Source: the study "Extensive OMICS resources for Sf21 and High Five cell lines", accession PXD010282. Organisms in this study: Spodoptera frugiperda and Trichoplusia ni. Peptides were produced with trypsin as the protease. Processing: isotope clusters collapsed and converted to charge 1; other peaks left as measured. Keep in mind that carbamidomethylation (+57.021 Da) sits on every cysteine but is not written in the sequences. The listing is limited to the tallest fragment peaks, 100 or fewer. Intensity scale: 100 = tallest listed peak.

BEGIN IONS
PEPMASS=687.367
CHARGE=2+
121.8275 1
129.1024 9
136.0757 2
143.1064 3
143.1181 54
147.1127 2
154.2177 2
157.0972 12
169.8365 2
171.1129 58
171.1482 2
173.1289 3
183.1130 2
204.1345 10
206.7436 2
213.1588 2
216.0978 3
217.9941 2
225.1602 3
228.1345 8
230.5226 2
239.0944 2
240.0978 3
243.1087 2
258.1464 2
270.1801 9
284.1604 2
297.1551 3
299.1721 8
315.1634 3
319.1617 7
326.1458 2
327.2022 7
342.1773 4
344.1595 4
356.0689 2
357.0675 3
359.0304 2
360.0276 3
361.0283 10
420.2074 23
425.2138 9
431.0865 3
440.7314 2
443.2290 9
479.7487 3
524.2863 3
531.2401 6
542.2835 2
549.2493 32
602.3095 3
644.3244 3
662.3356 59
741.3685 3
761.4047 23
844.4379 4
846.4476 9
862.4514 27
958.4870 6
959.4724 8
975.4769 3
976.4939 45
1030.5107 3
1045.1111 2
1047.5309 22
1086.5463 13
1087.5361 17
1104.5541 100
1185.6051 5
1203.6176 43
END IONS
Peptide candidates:
#1 AVVGANTVIETDGK | secure
Modifications: none | Elemental formula: C58H100N16O22 | Share of listed intensity explained: 85% | Bonds covered: 12 of 13 | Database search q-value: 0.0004 | Protein match: Septin-7 isoform X1 (LOC113496464, A0A7E5VT68) | Location: 493-506 | Observed mass: 1372.719 Da | Termini: one end was not made by the enzyme
Fragment ions:
1104.5541: y11
662.3356: y6
171.1129: b2
143.1181: a2
976.4939: y9
1203.6176: y12
549.2493: y5
862.4514: y8
761.4047: y7
420.2074: y4
1047.5309: y10
1087.5361: y11-NH3
1086.5463: y11-H2O
157.0972: int. VG
204.1345: y2
129.1024: y1-H2O
270.1801: b3
959.4724: y9-NH3
228.1345: int. VGA
327.2022: b4
319.1617: y3
531.2401: y5-H2O
958.4870: y9-H2O
1185.6051: y12-H2O
342.1773: int. VGAN
844.4379: y8-H2O
297.1551: int. NTV-H2O
216.0978: int. NT
479.7487: y9-H2O²⁺
1030.5107: y10-NH3
315.1634: int. NTV
602.3095: y12²⁺
644.3244: y6-H2O
147.1127: y1
213.1588: int. VI
243.1087: int. GAN